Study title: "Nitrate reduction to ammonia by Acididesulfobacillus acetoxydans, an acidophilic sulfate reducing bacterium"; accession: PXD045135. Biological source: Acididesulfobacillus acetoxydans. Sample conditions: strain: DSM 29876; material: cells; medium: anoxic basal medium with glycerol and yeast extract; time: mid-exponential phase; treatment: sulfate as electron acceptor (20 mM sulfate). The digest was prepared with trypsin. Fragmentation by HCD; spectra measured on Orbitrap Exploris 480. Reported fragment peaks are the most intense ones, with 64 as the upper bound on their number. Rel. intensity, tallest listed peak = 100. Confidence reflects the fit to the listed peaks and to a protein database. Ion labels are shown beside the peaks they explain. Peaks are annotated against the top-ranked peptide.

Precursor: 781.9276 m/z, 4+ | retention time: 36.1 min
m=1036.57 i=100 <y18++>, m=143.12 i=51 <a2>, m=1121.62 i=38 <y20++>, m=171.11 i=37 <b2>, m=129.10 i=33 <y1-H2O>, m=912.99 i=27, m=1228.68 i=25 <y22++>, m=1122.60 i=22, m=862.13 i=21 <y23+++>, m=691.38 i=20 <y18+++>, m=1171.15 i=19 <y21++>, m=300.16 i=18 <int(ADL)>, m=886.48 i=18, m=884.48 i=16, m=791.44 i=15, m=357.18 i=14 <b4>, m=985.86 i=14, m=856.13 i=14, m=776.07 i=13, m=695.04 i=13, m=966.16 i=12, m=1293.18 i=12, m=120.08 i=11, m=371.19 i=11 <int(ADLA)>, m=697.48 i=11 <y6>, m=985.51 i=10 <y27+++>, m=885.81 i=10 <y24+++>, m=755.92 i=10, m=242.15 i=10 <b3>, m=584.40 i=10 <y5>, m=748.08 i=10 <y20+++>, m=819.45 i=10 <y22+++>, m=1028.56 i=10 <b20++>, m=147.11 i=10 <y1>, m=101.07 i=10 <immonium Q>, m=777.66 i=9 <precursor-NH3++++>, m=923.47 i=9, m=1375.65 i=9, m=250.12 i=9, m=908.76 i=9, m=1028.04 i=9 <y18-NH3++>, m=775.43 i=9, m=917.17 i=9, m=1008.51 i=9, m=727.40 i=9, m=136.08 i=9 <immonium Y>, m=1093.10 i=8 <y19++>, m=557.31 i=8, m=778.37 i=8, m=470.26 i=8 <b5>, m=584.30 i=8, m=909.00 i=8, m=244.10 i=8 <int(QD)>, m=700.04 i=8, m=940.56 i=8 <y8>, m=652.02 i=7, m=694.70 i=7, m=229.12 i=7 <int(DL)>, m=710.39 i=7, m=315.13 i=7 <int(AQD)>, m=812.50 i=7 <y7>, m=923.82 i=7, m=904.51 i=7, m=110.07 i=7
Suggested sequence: AVADLAQDVGIPSLRDYGITEQDIPRLAK, probability 0.99
Modifications: none; Formula: C137H226N38O45; Theoretical neutral mass: 3123.6564 Da; Mass error: +8.0 ppm; Bond coverage: 16 of 28; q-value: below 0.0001; From protein: Alcohol dehydrogenase (DEACI_1273, A0A8S0X475); Location: 335-363; Protein's organism: Acididesulfobacillus acetoxydans